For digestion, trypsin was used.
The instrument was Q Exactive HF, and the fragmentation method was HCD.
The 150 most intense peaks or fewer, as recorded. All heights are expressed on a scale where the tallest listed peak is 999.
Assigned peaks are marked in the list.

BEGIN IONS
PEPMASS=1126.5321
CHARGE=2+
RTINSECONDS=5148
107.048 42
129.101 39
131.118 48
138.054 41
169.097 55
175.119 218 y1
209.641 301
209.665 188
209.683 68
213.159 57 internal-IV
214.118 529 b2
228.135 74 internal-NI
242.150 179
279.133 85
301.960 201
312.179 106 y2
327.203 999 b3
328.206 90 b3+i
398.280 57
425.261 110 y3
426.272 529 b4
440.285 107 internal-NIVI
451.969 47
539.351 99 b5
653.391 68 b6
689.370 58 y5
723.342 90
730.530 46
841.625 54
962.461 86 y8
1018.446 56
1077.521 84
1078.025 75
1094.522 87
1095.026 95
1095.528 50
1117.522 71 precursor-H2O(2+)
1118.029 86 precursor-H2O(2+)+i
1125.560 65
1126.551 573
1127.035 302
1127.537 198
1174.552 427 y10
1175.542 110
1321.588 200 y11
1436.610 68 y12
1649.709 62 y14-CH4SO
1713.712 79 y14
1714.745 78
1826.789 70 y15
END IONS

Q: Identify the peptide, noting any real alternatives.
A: VNIVINYDM[Oxidation]PDSADTYLHR
Certainty: 0.99

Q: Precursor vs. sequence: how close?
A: From the calculated m/z, 1126.5362, an error of -3.7 ppm follows.

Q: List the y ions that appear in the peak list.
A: y1, y2, y3, y5, y8, y10, y11, y12, y14 and y15.

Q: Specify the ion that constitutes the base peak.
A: m/z 327.203 is b3: the first 3 residues (VNI), charge 1+.